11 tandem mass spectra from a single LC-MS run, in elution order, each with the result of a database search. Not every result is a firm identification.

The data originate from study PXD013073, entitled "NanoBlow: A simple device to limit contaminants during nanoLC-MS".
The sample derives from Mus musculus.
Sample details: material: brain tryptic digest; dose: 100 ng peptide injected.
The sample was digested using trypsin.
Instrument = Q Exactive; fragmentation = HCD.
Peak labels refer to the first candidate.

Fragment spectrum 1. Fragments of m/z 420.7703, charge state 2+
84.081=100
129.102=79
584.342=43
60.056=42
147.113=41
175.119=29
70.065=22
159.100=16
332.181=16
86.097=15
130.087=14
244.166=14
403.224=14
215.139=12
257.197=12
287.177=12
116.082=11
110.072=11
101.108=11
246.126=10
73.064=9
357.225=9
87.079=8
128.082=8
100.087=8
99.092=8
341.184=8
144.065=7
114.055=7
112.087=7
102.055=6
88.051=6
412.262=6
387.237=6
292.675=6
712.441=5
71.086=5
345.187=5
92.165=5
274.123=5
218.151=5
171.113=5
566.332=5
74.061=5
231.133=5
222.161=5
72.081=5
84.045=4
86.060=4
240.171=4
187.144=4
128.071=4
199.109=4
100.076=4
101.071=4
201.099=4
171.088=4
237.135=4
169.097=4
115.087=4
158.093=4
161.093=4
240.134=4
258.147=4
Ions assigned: {"70.065": "imm(P)", "74.061": "imm(T)", "84.081": "imm(K-NH3)", "101.108": "a1", "129.102": "y1-H2O", "130.087": "y1-NH3", "147.113": "y1", "240.134": "PAA internal", "240.171": "b2-NH3", "244.166": "y2", "257.197": "b2", "292.675": "y6 2+", "341.184": "PAAT internal", "566.332": "y6-H2O", "584.342": "y6", "712.441": "y7"}
Best hit: KKPAATPK
Reliability: 0.40

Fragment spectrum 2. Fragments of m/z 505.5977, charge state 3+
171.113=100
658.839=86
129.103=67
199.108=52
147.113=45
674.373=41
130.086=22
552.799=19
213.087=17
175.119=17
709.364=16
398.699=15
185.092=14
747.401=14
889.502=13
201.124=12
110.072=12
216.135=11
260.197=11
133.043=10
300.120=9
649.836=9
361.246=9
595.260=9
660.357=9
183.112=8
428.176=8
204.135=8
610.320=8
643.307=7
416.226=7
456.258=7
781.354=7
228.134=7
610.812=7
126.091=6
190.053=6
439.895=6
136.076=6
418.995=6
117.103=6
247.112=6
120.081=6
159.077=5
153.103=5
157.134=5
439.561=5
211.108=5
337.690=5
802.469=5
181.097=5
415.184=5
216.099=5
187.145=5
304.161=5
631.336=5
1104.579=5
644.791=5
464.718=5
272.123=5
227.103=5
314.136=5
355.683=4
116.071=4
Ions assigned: {"129.103": "y1-H2O", "130.086": "y1-NH3", "147.113": "y1", "171.113": "a2", "181.097": "b2-H2O", "185.092": "PS internal", "199.108": "b2", "213.087": "PD internal", "216.099": "SQ internal", "216.135": "SK internal", "260.197": "y2", "300.120": "PDS internal", "314.136": "TPD internal", "337.690": "y6 2+", "361.246": "y3", "415.184": "PSET internal", "428.176": "PDSQ internal", "439.561": "y12 3+", "439.895": "y12 3+ M+1", "552.799": "y10 2+", "643.307": "PDSQSK internal", "649.836": "y12-H2O 2+", "658.839": "y12 2+", "674.373": "y6", "709.364": "y13 2+", "802.469": "y7", "889.502": "y8"}
Best hit: PTPDSQSKPSETLK
Reliability: 0.99
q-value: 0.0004
Source protein: Synaptojanin-1 (Synj1, Q8CHC4)
Location: 1216-1229

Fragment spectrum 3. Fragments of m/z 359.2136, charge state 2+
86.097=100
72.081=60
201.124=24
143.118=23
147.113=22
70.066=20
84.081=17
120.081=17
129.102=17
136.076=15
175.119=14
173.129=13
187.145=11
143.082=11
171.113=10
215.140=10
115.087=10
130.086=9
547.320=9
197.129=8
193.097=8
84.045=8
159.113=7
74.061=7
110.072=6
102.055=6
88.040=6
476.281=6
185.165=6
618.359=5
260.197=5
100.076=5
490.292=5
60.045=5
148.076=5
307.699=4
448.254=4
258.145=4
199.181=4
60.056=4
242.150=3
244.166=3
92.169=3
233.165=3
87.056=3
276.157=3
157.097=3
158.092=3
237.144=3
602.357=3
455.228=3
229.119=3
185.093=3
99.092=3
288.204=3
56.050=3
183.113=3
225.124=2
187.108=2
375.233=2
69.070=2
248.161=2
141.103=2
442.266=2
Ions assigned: {"72.081": "imm(V)", "74.061": "imm(T)", "84.045": "imm(E-H2O)", "84.081": "imm(K-NH3)", "86.097": "imm(L/I)", "102.055": "imm(E)", "129.102": "a2", "130.086": "y1-NH3", "147.113": "y1", "157.097": "b2", "258.145": "y2-H2O", "276.157": "y2", "442.266": "b5", "490.292": "y4"}
Best hit: VGATLEK
Reliability: 0.40

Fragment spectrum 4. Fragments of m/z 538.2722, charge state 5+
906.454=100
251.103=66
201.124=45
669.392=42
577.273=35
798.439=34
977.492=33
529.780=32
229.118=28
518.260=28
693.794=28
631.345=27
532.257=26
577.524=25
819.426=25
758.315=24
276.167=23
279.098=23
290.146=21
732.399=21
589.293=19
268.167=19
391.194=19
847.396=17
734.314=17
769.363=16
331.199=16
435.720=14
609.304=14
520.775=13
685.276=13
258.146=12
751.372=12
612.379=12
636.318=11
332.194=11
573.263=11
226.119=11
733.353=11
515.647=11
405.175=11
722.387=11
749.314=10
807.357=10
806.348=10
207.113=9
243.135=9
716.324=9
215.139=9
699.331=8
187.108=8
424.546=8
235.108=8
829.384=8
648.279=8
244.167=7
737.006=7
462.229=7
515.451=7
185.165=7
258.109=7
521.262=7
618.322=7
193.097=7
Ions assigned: none
Best hit: unknown

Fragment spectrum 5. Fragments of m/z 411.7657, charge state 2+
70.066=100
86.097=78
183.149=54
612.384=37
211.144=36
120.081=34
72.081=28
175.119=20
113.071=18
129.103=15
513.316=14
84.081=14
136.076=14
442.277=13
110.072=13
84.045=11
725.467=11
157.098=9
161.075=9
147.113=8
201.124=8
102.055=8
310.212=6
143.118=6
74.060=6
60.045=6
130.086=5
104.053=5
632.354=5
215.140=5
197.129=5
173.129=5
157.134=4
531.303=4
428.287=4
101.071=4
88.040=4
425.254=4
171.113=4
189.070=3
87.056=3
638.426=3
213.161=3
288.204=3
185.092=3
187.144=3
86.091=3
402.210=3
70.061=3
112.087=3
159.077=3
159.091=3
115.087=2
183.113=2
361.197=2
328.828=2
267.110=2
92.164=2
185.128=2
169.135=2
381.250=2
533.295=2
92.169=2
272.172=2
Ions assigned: {"70.066": "imm(P)", "72.081": "imm(V)", "86.097": "imm(L/I)", "112.087": "imm(R-NH3)", "143.118": "VA-CO internal", "171.113": "VA internal", "175.119": "y1", "183.149": "a2", "211.144": "b2", "213.161": "LV internal", "288.204": "y2", "310.212": "b3", "381.250": "b4", "425.254": "y4-NH3", "442.277": "y4", "513.316": "y5", "612.384": "y6", "725.467": "y7"}
Best hit: PLVAPGIR
Reliability: 0.99
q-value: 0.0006
Source protein: ATP-sensitive inward rectifier potassium channel 10 (Kcnj10, Q9JM63)
Location: 19-26

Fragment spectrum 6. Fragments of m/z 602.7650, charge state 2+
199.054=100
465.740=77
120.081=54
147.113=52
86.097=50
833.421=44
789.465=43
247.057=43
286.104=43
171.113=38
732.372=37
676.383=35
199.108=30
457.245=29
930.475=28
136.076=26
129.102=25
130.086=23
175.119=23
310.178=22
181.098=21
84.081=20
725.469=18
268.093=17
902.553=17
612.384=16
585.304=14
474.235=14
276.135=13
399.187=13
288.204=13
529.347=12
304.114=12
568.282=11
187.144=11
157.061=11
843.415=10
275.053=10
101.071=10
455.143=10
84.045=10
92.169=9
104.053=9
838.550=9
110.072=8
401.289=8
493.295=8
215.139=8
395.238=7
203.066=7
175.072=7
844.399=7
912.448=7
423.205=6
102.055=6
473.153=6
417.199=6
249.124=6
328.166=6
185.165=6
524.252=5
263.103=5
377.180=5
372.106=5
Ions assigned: {"84.045": "imm(Q-NH3)", "84.081": "imm(K-NH3)", "101.071": "imm(Q)", "104.053": "imm(M)", "120.081": "imm(F)", "129.102": "y1-H2O", "130.086": "y1-NH3", "136.076": "imm(Y)", "147.113": "y1", "171.113": "PT-CO internal", "181.098": "PT-H2O internal", "199.108": "PT internal", "247.057": "a2", "249.124": "TF internal", "275.053": "b2", "276.135": "FQ internal", "310.178": "y2", "372.106": "b3", "377.180": "TFQ internal", "423.205": "FQF internal", "455.143": "b4-H2O", "457.245": "y3", "465.740": "y7 2+", "473.153": "b4", "474.235": "PTFQ internal", "524.252": "TFQF internal", "568.282": "y4-NH3", "585.304": "y4", "732.372": "y5", "833.421": "y6", "930.475": "y7"}
Best hit: C(+39.99)MPTFQFYK
Reliability: 0.75

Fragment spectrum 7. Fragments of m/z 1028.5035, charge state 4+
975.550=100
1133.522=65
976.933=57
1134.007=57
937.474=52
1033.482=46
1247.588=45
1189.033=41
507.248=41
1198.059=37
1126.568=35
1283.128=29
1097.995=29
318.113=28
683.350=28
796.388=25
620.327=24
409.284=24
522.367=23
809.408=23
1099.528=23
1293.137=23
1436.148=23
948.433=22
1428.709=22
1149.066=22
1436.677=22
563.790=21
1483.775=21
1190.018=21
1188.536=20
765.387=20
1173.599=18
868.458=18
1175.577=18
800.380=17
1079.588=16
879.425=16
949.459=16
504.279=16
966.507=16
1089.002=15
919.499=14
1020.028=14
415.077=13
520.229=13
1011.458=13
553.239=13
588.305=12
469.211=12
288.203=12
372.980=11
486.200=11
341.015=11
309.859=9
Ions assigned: {"288.203": "y2", "504.279": "y4", "507.248": "b9 2+", "563.790": "b10 2+", "620.327": "b11 2+", "683.350": "b13-H2O 2+", "800.380": "y14-H2O 2+", "809.408": "b15 2+", "937.474": "y8", "948.433": "y16 2+", "976.933": "y17 2+", "1033.482": "y18 2+", "1089.002": "y19-H2O 2+", "1097.995": "y19 2+", "1126.568": "b10", "1133.522": "y20 2+", "1173.599": "y10", "1188.536": "y21-H2O 2+", "1189.033": "y21-NH3 2+", "1436.148": "y26 2+"}
Best hit: LPC(+57.02)SFVTHALLGSYAVQAELGDYDAEEHVGNYVSELR selected as M+1
Reliability: 0.85
Source protein: Band 4.1-like protein 1 (Epb41l1, Q9Z2H5)
Location: 205-241

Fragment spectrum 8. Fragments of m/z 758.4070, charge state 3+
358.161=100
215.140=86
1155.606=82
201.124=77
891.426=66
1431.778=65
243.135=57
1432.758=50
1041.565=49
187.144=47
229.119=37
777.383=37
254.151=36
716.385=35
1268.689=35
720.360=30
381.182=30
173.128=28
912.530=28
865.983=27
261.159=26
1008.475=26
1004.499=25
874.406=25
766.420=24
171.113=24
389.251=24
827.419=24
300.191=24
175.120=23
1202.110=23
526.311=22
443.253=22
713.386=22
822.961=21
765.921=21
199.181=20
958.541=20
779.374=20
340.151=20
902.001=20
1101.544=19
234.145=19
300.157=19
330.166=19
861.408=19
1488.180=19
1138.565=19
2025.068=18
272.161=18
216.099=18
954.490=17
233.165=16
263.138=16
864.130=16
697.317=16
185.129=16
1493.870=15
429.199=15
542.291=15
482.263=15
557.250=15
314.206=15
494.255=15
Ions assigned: {"175.120": "y1", "215.140": "a2", "243.135": "b2", "254.151": "LAS-H2O internal", "272.161": "LAS internal", "300.157": "DLA internal", "300.191": "SLV internal", "330.166": "a3", "340.151": "b3-H2O", "358.161": "b3", "389.251": "y3", "429.199": "EDLA internal", "526.311": "y4", "542.291": "b5", "716.385": "y12 2+", "765.921": "y13 2+", "766.420": "y13 2+ M+1", "865.983": "y15 2+", "912.530": "y8", "1041.565": "y9", "1155.606": "y10", "1268.689": "y11", "1431.778": "y12"}
Best hit: LEDLASLVYLNESSVLHTLR selected as M+1
Reliability: 0.40

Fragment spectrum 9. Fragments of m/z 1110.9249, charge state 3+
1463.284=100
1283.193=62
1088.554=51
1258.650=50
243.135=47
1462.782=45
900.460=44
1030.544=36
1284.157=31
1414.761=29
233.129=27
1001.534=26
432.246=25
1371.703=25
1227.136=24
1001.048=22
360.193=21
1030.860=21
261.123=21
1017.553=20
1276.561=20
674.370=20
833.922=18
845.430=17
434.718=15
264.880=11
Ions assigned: {"233.129": "YP-CO internal", "243.135": "b2", "261.123": "YP internal", "360.193": "PYV internal", "432.246": "y4", "674.370": "y6", "900.460": "y8", "1088.554": "y10", "1258.650": "y12", "1283.193": "y23 2+", "1462.782": "y26 2+", "1463.284": "y26 2+ M+1"}
Best hit: EIYPYVIQELRPTLNELGISTPEELGLDK selected as M+1
Reliability: 0.50
Other contenders: EIYPYVIQELRPTLN(+0.98)ELGISTPEELGLDK (prob. 0.25); EIYPYVIQ(+0.98)ELRPTLNELGISTPEELGLDK (prob. 0.10)
Source protein: Cytochrome c oxidase subunit 5A, mitochondrial (Cox5a, P12787)
Location: 117-145

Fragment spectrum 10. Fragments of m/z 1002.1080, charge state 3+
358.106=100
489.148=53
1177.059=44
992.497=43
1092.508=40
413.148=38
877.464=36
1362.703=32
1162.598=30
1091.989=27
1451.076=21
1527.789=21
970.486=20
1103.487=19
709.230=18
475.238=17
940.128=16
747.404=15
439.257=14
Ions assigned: {"358.106": "b3", "475.238": "y3", "489.148": "b4", "709.230": "b6", "877.464": "y7", "992.497": "y8", "1091.989": "y19 2+", "1162.598": "y10", "1177.059": "y21 2+", "1362.703": "y12"}
Best hit: C(+39.99)DVMYGIEDTQDTMSLAVDGVVFHYR
Reliability: 0.40

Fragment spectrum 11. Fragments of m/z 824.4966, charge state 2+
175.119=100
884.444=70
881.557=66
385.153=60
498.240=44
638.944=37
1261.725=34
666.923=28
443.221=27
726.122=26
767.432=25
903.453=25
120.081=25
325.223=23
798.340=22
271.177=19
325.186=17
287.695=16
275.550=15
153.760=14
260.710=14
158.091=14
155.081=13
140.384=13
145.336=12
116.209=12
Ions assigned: {"155.081": "PG internal", "158.091": "y1-NH3", "175.119": "y1", "271.177": "y2-NH3", "385.153": "b3", "498.240": "b4", "767.432": "b6", "881.557": "y9", "1261.725": "b12"}
Best hit: C(+57.02)LQ(-17.03)LLRPGGVLAVLR
Reliability: 0.40